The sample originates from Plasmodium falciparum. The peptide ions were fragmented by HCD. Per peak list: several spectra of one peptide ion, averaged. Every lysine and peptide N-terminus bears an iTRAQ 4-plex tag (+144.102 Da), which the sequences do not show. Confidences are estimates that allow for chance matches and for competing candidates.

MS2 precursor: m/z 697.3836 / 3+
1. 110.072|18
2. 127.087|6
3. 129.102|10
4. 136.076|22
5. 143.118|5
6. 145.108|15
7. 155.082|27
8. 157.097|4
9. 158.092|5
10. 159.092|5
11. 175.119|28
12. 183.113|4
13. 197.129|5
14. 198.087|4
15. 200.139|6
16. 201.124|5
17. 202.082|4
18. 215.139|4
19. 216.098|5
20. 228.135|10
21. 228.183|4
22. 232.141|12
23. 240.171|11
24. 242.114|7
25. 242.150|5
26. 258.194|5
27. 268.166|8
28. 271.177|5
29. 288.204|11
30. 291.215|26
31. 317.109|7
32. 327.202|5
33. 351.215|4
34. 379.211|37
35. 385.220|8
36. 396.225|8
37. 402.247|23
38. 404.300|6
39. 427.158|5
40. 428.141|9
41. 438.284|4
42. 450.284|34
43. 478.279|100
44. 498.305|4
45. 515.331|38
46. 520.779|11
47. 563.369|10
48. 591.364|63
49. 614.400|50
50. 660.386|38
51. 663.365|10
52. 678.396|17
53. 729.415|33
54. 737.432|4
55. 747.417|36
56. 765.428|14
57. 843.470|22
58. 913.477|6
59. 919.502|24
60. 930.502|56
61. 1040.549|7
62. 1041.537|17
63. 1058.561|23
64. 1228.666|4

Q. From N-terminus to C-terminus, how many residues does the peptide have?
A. It has 18 residues.

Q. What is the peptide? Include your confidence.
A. SFVLSSPGIQSNDVLNIR (confidence 99%)

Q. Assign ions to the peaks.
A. 127.087 (int(PG-CO)), 145.108 (cleaved tag), 155.082 (int(PG)), 158.092 (y(1)-NH3+), 175.119 (y(1)+), 183.113 (int(LS-H2O)), 198.087 (int(QS-H2O)), 200.139 (int(LN-CO)), 201.124 (int(LS)), 202.082 (int(SN)), 216.098 (int(QS)), 228.135 (int(LN)), 232.141 (b(1)+), 242.114 (int(SPG)), 242.150 (int(IQ)), 268.166 (int(PGI)), 271.177 (y(2)-NH3+), 288.204 (y(2)+), 317.109 (int(SND)), 327.202 (int(VLN)), 351.215 (a(2)+), 379.211 (b(2)+), 385.220 (y(3)-NH3+), 396.225 (int(PGIQ)), 402.247 (y(3)+), 450.284 (a(3)+), 478.279 (b(3)+), 498.305 (y(4)-NH3+), 515.331 (y(4)+), 520.779 (y(9)-H2O++), 563.369 (a(4)+), 591.364 (b(4)+), 614.400 (y(5)+), 660.386 (b(5)-H2O+), 663.365 (y(12)++), 678.396 (b(5)+), 737.432 (a(6)+), 747.417 (b(6)-H2O+), 765.428 (b(6)+), 843.470 (y(7)+), 913.477 (y(8)-NH3+), 919.502 (b(8)+), 930.502 (y(8)+), 1040.549 (y(9)-H2O+), 1041.537 (y(9)-NH3+), 1058.561 (y(9)+), 1228.666 (y(11)+)

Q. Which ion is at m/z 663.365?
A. The peak at m/z 663.365 is the ion y(12)++, which here means the last 12 residues (PGIQSNDVLNIR), charge 2+.